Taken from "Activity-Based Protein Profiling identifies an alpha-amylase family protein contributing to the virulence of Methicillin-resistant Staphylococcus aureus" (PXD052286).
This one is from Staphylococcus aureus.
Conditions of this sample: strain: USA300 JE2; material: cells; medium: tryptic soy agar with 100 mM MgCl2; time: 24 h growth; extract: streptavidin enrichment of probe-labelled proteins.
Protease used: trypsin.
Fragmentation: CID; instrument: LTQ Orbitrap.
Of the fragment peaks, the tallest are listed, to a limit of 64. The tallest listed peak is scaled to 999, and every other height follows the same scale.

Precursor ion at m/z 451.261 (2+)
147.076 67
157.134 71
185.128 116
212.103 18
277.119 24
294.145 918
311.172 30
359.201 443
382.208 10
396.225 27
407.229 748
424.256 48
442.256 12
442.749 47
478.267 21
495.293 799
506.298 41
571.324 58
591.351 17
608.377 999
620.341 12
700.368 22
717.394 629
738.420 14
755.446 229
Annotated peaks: [(147.08, "y1"), (157.13, "a2"), (185.13, "b2"), (212.10, "int. PN"), (277.12, "y2-NH3"), (294.15, "y2"), (311.17, "int. PNV"), (396.23, "b4"), (407.23, "y3"), (424.26, "int. IPNV"), (442.26, "p-H2O(2+)"), (442.75, "p-NH3(2+)"), (478.27, "b5-NH3"), (495.29, "b5"), (506.30, "y4"), (571.32, "int. PNVLF"), (591.35, "b6-NH3"), (608.38, "b6"), (620.34, "y5"), (700.37, "y6-NH3"), (717.39, "y6"), (738.42, "b7-NH3"), (755.45, "b7")]
Call: AIPNVLFQ
Confidence: almost certain, 99%
Molecular formula: C43H68N10O11
Theoretical neutral mass: 900.5069 Da
Explained intensity: 92%
Bonds covered: 6 of 7
Source protein: Pyruvate carboxylase (pycA, A0A0H3JRU9)
Protein's organism: Staphylococcus aureus
Specificity: one end was not made by the enzyme